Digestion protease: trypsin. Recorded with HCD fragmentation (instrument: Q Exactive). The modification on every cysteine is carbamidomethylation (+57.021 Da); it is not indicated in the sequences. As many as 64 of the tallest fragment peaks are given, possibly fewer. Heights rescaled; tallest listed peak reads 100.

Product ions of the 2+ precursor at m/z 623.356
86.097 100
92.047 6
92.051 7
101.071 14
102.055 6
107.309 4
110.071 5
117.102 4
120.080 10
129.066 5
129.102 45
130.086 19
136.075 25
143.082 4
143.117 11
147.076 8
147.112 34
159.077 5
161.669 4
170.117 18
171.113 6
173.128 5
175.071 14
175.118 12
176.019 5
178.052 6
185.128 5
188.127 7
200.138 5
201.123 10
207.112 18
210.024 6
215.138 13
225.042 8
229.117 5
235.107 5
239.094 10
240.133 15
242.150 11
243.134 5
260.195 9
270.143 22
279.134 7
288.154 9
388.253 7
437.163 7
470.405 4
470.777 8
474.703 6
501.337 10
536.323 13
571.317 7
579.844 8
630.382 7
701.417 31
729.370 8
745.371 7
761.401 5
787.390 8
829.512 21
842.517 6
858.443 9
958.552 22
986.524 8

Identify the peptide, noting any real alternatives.
* SSIEKAELQIK [very strong]

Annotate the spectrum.
imm L/I at 86.097, imm Q at 101.071, imm E at 102.055, y1-H2O+ at 129.102, y1-NH3+ at 130.086, a2+ at 147.076, y1+ at 147.112, int(SI-CO) at 173.128, b2+ at 175.071, int(KA) at 200.138, int(SI) at 201.123, int(IE-CO) at 215.138, int(LQ) at 242.150, int(IE) at 243.134, y2+ at 260.195, b3-H2O+ at 270.143, b3+ at 288.154, y3+ at 388.253, y8-H2O++ at 470.777, y4+ at 501.337, y9++ at 536.323, y10-NH3++ at 571.317, y10++ at 579.844, y5+ at 630.382, y6+ at 701.417, b7+ at 745.371, y7+ at 829.512, b8+ at 858.443, y8+ at 958.552, b9+ at 986.524

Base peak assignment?
Ion: imm L/I. m/z: 86.097. Corresponds to the immonium ion of leucine or isoleucine.